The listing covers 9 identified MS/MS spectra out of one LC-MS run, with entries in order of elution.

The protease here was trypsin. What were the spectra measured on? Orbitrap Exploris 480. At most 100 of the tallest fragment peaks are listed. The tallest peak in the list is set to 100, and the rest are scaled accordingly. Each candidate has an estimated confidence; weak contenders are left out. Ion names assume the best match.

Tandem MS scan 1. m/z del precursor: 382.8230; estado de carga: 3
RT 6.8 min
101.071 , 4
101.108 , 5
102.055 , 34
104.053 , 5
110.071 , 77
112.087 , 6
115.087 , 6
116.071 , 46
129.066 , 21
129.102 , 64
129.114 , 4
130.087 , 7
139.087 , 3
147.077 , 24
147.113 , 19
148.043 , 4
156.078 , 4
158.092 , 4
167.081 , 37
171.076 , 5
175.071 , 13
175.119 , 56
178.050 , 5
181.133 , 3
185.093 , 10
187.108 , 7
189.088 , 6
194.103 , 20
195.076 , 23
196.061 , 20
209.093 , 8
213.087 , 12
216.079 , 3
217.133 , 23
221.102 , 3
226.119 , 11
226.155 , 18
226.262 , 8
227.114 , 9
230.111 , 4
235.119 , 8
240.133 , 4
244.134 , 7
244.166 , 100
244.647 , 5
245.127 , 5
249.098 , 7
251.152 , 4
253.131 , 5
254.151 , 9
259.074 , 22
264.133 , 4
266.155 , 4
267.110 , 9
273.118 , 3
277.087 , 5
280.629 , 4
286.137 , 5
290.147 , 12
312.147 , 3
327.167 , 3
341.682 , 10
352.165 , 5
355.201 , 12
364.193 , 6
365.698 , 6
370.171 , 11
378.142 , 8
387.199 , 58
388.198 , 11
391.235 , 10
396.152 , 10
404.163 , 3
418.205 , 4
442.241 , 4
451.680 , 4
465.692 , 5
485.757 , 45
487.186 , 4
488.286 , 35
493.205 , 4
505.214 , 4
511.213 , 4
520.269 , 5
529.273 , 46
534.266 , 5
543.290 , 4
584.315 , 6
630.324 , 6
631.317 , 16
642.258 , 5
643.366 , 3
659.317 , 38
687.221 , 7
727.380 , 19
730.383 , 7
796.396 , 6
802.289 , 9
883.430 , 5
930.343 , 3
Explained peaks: 116.07: y(1)+ +P, 253.13: y(2)+ +H, 511.21: y(4)+ +EE, 642.26: y(5)+ +M, 802.29: y(6)+ +C(cam), 465.69: y(7)++ +K, 505.21: b(4)+, 235.12: y(2)-H2O+, 493.21: y(4)-H2O+, 327.17: b(3)-H2O+, 189.09: a(2)+, 101.11: imm. K, 102.06: imm. E, 104.05: imm. M, 110.07: imm. H
Assignment: TDKC(cam)MEEHP
Chance of being right: 90%
Mass error: -0.8 ppm
Order not shown by the fragments: T1-D2

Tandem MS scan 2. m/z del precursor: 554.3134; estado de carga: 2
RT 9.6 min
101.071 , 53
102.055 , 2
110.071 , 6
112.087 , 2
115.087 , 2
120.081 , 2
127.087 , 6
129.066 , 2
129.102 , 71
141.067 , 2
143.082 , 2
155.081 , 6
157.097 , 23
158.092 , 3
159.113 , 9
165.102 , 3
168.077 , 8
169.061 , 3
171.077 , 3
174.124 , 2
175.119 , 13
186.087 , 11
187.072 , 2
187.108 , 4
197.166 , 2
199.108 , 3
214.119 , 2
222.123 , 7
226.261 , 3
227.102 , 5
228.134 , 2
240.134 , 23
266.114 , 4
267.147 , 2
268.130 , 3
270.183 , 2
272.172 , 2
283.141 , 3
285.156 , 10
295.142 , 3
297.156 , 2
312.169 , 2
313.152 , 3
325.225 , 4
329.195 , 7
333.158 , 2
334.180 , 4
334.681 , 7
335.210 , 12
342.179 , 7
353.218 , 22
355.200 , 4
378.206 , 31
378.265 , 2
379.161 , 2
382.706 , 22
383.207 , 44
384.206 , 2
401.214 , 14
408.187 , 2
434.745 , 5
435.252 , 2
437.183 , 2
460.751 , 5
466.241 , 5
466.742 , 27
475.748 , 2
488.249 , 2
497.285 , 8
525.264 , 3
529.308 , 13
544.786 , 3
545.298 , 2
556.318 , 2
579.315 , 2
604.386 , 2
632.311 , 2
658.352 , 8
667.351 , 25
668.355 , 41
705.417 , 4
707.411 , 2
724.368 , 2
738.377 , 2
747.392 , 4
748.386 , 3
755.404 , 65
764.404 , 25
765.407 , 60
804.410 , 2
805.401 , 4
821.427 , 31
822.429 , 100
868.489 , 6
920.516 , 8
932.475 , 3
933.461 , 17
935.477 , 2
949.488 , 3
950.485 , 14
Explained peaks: 175.12: y(1)+ +R, 401.21: y(3)+ +PE, 529.31: y(4)+ +K, 658.35: y(5)+ +E, 755.40: y(6)+ +P, 378.21: y(6)++, 868.49: y(7)+ +L, 434.75: y(7)++, 240.13: b(2)+ +(pyro)-QK, 353.22: b(3)+ +L, 579.32: b(5)+ +PE, 707.41: b(6)+ +K, 158.09: y(1)-NH3+, 383.21: y(3)-H2O+, 738.38: y(6)-NH3+, 222.12: b(2)-H2O+, 335.21: b(3)-H2O+, 325.23: a(3)+, 355.20: PEK internal, 101.07: imm. Q, 102.06: imm. E, 112.09: imm. R-NH3
Assignment: (pyro)-QKLPEKPER
Chance of being right: 99%
Mass error: +3.5 ppm
Order not shown by the fragments: Q1-K2, P7-E8

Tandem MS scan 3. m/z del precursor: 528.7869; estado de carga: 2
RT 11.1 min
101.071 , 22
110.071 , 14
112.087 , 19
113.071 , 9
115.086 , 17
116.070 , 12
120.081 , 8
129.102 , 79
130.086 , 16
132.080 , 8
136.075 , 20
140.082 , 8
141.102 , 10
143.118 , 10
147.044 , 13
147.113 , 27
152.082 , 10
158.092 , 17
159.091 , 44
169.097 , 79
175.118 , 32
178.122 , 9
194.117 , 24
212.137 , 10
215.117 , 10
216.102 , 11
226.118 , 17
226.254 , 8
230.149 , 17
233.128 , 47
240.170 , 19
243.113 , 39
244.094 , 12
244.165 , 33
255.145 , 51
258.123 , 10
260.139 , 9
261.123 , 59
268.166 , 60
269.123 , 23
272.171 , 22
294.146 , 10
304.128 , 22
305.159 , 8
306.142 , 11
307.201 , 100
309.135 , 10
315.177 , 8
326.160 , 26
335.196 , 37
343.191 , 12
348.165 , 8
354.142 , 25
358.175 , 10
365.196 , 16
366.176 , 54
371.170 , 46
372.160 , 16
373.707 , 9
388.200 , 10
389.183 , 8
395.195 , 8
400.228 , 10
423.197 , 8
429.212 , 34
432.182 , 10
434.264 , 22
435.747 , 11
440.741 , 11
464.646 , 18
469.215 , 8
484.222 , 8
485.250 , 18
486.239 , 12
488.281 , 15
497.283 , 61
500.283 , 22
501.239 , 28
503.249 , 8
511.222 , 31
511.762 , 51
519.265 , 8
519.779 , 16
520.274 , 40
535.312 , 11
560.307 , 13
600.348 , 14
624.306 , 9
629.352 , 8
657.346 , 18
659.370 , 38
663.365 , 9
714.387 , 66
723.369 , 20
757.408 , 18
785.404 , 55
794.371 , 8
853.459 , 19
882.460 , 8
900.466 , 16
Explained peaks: 175.12: y(1)+ +R, 272.17: y(2)+ +P, 400.23: y(3)+ +Q, 600.35: y(5)+ +SL, 714.39: y(6)+ +N, 435.75: y(7)++ +R, 343.19: b(2)+ +WR, 657.35: b(5)+ +NSL, 785.40: b(6)+ +Q, 882.46: b(7)+ +P, 158.09: y(1)-NH3+, 255.15: y(2)-NH3+, 853.46: y(7)-NH3+, 326.16: b(2)-NH3+, 629.35: a(5)+, 757.41: a(6)+, 519.78: precursor-H2O++, 520.27: precursor-NH3++, 101.07: imm. Q, 112.09: imm. R-NH3, 159.09: imm. W
Assignment: WRNSLQPR
Chance of being right: 99%
Mass error: -3.0 ppm
Order not shown by the fragments: S4-L5

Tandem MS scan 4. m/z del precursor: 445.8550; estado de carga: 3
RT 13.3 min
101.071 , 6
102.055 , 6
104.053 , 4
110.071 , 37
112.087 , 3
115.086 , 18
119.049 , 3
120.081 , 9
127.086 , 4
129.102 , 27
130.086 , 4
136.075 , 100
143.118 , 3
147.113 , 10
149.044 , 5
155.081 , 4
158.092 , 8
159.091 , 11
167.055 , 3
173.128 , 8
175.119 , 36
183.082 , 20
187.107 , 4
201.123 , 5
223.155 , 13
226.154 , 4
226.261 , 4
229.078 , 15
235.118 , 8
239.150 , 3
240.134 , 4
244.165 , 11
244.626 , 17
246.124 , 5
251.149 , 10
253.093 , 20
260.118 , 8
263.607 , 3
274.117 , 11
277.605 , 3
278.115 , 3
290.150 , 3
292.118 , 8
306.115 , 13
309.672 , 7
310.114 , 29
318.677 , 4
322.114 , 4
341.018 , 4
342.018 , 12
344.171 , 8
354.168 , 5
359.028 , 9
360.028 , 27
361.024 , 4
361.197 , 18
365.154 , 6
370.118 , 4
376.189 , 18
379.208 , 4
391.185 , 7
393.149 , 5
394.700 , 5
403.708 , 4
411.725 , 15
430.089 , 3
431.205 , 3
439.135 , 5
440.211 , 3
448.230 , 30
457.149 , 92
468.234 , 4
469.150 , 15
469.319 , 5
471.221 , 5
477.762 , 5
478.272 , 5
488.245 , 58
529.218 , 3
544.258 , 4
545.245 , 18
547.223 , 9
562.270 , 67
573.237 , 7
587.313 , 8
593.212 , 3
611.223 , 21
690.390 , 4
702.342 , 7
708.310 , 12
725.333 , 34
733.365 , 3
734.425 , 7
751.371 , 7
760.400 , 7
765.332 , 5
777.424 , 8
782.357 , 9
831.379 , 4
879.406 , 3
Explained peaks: 175.12: y(1)+ +R, 361.20: y(2)+ +W, 448.23: y(3)+ +S, 562.27: y(4)+ +N, 725.33: y(5)+ +Y, 782.36: y(6)+ +G, 879.41: y(7)+ +P, 440.21: y(7)++, 253.09: b(2)+ +DH, 310.11: b(3)+ +G, 457.15: b(4)+ +M(ox), 229.08: b(4)++, 277.61: b(5)++ +P, 611.22: b(6)+ +G, 306.12: b(6)++, 158.09: y(1)-NH3+, 344.17: y(2)-NH3+, 431.21: y(3)-NH3+, 544.26: y(4)-H2O+, 545.25: y(4)-NH3+, 708.31: y(5)-NH3+, 354.17: y(5)-H2O++, 765.33: y(6)-NH3+, 393.15: b(4)-CH4SO+, 439.14: b(4)-H2O+, 547.22: b(6)-CH4SO+, 593.21: b(6)-H2O+, 127.09: PG-CO internal, 155.08: PG internal, 246.12: SW-CO internal, 274.12: SW internal, 278.12: YN internal, 104.05: imm. M, 110.07: imm. H, 112.09: imm. R-NH3, 136.08: imm. Y, 159.09: imm. W
Assignment: DHGM(ox)PGYNSWR
Chance of being right: 99%
Mass error: -2.3 ppm
Order not shown by the fragments: D1-H2
Likely co-fragmented peptide: HIQKEDVPSER (3+, m/z 446.56): 251.15: b(2)+, 379.21: b(3)+, 488.25: y(4)+, 587.31: y(5)+, 702.34: y(6)+, 751.37: b(6)+, 831.38: y(7)+

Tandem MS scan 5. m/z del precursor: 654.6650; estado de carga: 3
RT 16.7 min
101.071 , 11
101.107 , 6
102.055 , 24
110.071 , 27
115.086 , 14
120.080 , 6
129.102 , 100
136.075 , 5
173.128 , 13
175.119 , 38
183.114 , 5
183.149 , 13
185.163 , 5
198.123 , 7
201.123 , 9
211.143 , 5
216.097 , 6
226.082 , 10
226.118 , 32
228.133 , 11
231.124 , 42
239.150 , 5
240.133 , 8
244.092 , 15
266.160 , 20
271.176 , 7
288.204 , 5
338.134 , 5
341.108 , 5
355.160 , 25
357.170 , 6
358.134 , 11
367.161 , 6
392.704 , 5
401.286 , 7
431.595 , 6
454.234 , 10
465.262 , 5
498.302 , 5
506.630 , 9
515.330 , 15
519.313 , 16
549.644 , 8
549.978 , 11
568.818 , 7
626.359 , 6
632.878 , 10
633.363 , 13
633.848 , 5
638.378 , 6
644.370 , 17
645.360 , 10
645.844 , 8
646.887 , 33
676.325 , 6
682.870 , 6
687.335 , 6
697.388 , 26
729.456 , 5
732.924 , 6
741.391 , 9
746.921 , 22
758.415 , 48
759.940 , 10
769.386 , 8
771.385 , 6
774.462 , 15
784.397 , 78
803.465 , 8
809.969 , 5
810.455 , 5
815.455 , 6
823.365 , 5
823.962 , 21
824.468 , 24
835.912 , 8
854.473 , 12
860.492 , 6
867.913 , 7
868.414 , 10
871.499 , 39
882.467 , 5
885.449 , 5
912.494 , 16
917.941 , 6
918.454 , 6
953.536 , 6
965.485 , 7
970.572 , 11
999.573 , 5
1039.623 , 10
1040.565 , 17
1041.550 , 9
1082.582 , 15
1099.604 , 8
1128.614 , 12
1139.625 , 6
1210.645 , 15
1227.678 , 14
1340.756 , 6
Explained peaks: 175.12: y(1)+ +R, 687.34: y(5)+, 784.40: y(6)+ +P, 392.70: y(6)++, 912.49: y(7)+ +K, 1040.57: y(8)+ +Q, 1139.63: y(9)+ +V, 867.91: y(14)++, 676.33: b(6)+, 823.37: b(7)+ +M(ox), 211.14: b(2)-NH3+, 835.91: b(14)-H2O++, 885.45: b(15)-H2O++, 101.11: a(1)+, 101.07: imm. Q, 102.06: imm. E, 120.08: imm. F, 136.08: imm. Y, 868.41: y(14)++ 13C
Assignment: KVEGFDM(ox)VQKPSYYVR
Chance of being right: 99%
Mass error: +0.8 ppm
Order not shown by the fragments: K1-V2, E3-D6, S12-V15

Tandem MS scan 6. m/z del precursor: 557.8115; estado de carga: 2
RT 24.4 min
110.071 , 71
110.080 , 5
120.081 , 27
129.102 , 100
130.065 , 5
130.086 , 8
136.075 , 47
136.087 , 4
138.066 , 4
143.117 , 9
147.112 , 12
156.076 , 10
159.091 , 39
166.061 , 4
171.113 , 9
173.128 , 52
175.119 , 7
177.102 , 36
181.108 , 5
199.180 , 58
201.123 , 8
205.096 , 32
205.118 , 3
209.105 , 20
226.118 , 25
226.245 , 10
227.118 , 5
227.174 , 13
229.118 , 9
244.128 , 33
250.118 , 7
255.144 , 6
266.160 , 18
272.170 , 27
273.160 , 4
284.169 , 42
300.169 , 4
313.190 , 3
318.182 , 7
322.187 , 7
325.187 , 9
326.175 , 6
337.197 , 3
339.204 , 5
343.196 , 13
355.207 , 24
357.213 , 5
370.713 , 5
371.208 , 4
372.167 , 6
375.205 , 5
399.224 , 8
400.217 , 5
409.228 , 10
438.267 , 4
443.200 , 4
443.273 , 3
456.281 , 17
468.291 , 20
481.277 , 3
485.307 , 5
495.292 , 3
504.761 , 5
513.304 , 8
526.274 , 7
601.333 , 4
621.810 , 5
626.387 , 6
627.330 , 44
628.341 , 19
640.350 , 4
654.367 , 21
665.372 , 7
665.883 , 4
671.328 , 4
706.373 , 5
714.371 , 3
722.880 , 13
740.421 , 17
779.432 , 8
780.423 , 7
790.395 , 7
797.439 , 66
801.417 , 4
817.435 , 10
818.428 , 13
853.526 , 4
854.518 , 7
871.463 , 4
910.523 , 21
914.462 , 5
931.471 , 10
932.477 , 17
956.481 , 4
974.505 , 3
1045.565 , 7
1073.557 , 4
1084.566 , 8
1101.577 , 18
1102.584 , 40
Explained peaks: 175.12: y(1)+ +R, 272.17: y(2)+ +P, 409.23: y(3)+ +H, 627.33: y(5)+ +AF, 740.42: y(6)+ +L, 370.71: y(6)++, 797.44: y(7)+ +G, 399.22: y(7)++, 910.52: y(8)+ +L, 205.10: b(2)+ +GF, 318.18: b(3)+ +L, 375.21: b(4)+ +G, 255.14: y(2)-NH3+, 780.42: y(7)-NH3+, 300.17: b(3)-H2O+, 177.10: a(2)+, 110.07: imm. H, 120.08: imm. F
Assignment: GFLGLAFHPR
Chance of being right: 99%
Mass error: +0.1 ppm
Order not shown by the fragments: G1-F2, A6-F7
Likely co-fragmented peptide: ILDKVGINYWLAHK (3+, m/z 557.32): 147.11: y(1)+, 227.17: b(2)+, 284.17: y(2)+, 355.21: y(3)+, 468.29: y(4)+, 626.39: b(6)+, 654.37: y(5)+, 817.44: y(6)+, 931.47: y(7)+, 1101.58: y(9)+

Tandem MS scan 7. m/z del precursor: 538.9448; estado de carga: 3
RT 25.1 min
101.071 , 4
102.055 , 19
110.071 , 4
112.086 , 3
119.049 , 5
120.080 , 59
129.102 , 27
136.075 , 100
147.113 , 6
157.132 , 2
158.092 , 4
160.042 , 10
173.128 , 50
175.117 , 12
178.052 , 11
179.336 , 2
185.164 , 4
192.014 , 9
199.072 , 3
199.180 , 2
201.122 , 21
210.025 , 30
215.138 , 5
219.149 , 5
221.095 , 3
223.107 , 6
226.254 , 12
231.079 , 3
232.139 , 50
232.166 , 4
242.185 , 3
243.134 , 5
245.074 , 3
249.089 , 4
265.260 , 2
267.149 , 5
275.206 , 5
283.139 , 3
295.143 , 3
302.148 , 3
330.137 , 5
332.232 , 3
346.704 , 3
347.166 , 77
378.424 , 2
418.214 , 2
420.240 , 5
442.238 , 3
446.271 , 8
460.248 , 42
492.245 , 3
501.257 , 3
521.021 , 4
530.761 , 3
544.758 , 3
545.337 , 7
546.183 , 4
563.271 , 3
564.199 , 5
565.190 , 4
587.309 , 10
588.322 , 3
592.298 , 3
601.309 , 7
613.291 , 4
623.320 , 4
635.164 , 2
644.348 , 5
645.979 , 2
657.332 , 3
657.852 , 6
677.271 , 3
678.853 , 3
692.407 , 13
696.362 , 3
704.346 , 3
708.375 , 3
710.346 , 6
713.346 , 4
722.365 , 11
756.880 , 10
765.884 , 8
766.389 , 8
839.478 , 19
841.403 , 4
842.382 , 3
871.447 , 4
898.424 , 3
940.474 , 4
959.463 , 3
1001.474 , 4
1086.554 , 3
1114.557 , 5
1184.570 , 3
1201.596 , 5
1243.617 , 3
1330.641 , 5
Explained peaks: 147.11: y(1)+ +K, 275.21: y(2)+ +K, 332.23: y(3)+ +G, 446.27: y(4)+ +N, 545.34: y(5)+ +V, 692.41: y(6)+ +F, 346.70: y(6)++, 839.48: y(7)+ +F, 420.24: y(7)++, 249.09: b(2)+ +M(ox)T, 564.20: b(5)+ +ADE, 677.27: b(6)+ +L, 129.10: y(1)-H2O+, 231.08: b(2)-H2O+, 546.18: b(5)-H2O+, 221.10: a(2)+, 102.06: imm. E, 120.08: imm. F
Assignment: M(ox)TADELVFFVNGKK
Chance of being right: 99%
Mass error: +0.1 ppm
Order not shown by the fragments: M1-T2, A3-E5

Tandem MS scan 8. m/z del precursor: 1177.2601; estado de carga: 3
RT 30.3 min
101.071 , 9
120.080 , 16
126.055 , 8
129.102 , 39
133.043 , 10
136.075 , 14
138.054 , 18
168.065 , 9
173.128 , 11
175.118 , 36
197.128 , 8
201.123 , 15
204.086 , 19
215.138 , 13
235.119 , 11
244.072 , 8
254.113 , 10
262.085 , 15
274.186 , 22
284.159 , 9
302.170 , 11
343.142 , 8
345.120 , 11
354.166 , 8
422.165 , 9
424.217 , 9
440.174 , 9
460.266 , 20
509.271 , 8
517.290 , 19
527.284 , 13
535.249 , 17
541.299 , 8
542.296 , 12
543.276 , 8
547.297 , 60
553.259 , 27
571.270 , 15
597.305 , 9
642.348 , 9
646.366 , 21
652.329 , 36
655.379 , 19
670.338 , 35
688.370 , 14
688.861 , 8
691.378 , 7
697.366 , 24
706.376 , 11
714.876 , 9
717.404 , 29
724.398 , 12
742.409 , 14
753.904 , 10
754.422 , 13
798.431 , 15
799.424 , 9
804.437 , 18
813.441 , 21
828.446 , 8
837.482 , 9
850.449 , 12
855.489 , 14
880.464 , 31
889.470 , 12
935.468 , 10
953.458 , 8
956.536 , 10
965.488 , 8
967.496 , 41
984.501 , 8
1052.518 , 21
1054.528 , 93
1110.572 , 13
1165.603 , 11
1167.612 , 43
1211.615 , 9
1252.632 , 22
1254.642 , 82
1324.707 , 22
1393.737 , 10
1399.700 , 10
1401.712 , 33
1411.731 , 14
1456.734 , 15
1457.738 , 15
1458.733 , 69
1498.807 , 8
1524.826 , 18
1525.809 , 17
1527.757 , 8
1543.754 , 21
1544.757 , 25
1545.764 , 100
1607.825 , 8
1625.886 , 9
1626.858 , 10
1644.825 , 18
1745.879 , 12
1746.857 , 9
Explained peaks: 175.12: y(1)+ +R, 274.19: y(2)+ +V, 460.27: y(3)+ +W, 517.29: y(4)+ +G, 850.45: y(7)+ +YAV, 965.49: y(8)+ +D, 1052.52: y(9)+ +S, 1165.60: y(10)+ +L, 1252.63: y(11)+ +S, 1399.70: y(12)+ +F, 1456.73: y(13)+ +G, 1543.75: y(14)+ +S, 571.27: b(6)+, 670.34: b(7)+ +V, 798.43: b(8)+ +K, 1110.57: b(11)+ +PSQ, 1211.62: b(12)+ +T, 1324.71: b(13)+ +L, 1411.73: b(14)+ +S, 706.38: b(14)++, 1524.83: b(15)+ +L, 1625.89: b(16)+ +T, 813.44: b(16)++, 1527.76: y(28)-NH3++, 440.17: b(5)-H2O+, 553.26: b(6)-H2O+, 652.33: b(7)-H2O+, 597.31: b(12)-H2O++, 1393.74: b(14)-H2O+, 697.37: b(14)-H2O++, 753.90: b(15)-H2O++, 804.44: b(16)-H2O++, 935.47: b(18)-NH3++, 984.50: b(19)-H2O++, 543.28: a(6)+, 642.35: a(7)+, 284.16: TLS-H2O internal, 302.17: TLS internal, 527.28: PSQTL internal, 101.07: imm. Q, 120.08: imm. F, 133.04: imm. C(cam), 136.08: imm. Y, 1457.74: y(13)+ 13C, 1544.76: y(14)+ 13C
Assignment: ESGPSLVKPSQTLSLTC(cam)TVSGFSLSDYAVGWVR isolated at M+1
Chance of being right: 90%
Order not shown by the fragments: E1-L6, P9-Q11, C17-V19, Y27-V29

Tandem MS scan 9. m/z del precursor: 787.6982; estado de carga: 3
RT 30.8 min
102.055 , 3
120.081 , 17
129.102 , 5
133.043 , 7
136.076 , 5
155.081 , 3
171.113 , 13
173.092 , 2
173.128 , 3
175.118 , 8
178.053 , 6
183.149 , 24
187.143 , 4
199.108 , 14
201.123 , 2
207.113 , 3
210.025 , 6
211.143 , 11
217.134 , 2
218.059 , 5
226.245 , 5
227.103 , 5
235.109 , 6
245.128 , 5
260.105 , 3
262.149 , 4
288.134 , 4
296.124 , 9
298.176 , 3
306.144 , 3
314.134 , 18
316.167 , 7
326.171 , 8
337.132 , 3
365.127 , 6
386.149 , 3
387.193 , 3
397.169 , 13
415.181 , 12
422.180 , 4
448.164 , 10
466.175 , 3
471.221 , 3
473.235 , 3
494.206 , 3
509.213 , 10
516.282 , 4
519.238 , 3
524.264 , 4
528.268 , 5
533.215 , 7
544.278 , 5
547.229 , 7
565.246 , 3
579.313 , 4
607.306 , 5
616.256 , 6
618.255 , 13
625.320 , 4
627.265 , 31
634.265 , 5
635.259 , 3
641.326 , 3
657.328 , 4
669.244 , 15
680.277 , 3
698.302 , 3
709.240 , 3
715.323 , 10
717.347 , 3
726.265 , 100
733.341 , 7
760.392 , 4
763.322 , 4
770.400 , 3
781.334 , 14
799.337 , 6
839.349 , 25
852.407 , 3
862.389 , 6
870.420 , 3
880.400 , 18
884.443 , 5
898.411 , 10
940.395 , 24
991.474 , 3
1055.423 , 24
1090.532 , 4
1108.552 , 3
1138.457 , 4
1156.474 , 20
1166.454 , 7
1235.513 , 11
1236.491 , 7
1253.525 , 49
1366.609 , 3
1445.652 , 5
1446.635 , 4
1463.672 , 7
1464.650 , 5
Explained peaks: 175.12: y(1)+ +R, 262.15: y(2)+ +S, 422.18: y(3)+ +C(cam), 509.21: y(4)+ +S, 669.24: y(5)+ +C(cam), 726.27: y(6)+ +G, 839.35: y(7)+ +L, 940.40: y(8)+ +T, 1055.42: y(9)+ +D, 1156.47: y(10)+ +T, 1253.53: y(11)+ +P, 627.27: y(11)++, 1366.61: y(12)+ +L, 1463.67: y(13)+ +P, 235.11: b(2)+ +FS, 494.21: b(4)+ +VC(cam), 698.30: b(6)+ +GF, 799.34: b(7)+ +T, 898.41: b(8)+ +V, 1108.55: b(10)+ +PL, 709.24: y(6)-NH3+, 1138.46: y(10)-H2O+, 1235.51: y(11)-H2O+, 1236.49: y(11)-NH3+, 618.26: y(11)-H2O++, 1445.65: y(13)-H2O+, 1446.64: y(13)-NH3+, 316.17: b(3)-H2O+, 533.22: b(5)-H2O+, 781.33: b(7)-H2O+, 880.40: b(8)-H2O+, 1090.53: b(10)-H2O+, 207.11: a(2)+, 870.42: a(8)+, 171.11: LG internal, 173.13: TV-CO internal, 183.15: PL-CO internal, 199.11: PT internal, 201.12: TV internal, 211.14: PL internal, 218.06: C(cam)G internal, 260.11: VC(cam) internal, 288.13: GFT-H2O internal, 296.12: PTD-H2O internal, 298.18: TVP internal, 306.14: GFT internal, 314.13: PTD internal, 365.13: C(cam)GF internal, 415.18: PTDT internal, 466.18: C(cam)GFT internal, 528.27: PTDTL internal, 625.32: PLPTDT internal, 120.08: imm. F, 133.04: imm. C(cam)
Assignment: FSVC(cam)GFTVPLPTDTLGC(cam)SC(cam)SR
Chance of being right: 90%
Mass error: +5.4 ppm
Order not shown by the fragments: F1-S2, V3-C4, G5-F6